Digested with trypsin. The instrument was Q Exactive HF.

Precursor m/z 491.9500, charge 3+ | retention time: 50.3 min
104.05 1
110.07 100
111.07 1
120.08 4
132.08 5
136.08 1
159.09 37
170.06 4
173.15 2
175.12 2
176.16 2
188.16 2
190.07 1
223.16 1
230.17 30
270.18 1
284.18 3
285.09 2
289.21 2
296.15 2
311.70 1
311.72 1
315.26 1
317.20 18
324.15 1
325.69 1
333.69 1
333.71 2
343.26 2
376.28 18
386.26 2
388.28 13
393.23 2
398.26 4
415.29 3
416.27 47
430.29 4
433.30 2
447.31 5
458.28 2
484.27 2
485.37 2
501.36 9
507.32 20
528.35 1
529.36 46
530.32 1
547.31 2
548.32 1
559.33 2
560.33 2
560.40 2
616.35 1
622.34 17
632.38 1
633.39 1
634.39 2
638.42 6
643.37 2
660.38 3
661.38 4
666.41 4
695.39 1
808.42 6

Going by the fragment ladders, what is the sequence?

A precursor at m/z 491.9500 with charge 3+ means a neutral mass of 1472.828 Da.

Reading from the C-terminal end, the y series starts at water plus a proton (19.018):
y1 376.28: +357.26 = K(+229.16)
y2 507.32: +131.04 = M
y3 622.34: +115.02 = D
y4 808.42: +186.08 = W
Between the last y ion and the whole peptide (MH+): 665.42 = a gap of unknown composition

Reading from the N-terminal end, the b series starts at a proton (1.007):
b1 317.20: +316.19 = S with the terminal +229.16
b2 416.27: +99.07 = V
b3 529.36: +113.09 = L/I
b4 666.41: +137.05 = H

Matched to [+229.1629]-SVLHWDMK[+229.1629], 1472.822 Da calc. The steps do not tell L from I, so the letters chosen there are not shown by the ladders.

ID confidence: 99%
Fragment annotation:
110.07  imm(H)
416.27  b2
529.36  b3
159.09  imm(W)
230.17  intact tag
507.32  y2
376.28  y1
317.20  b1
622.34  y3
388.28  a2
501.36  a3
808.42  y4
638.42  a4
666.41  b4
398.26  b2-H2O
289.21  a1
296.15  HW-CO internal
333.71  b4²⁺
484.27  b6²⁺
324.15  HW internal
104.05  imm(M)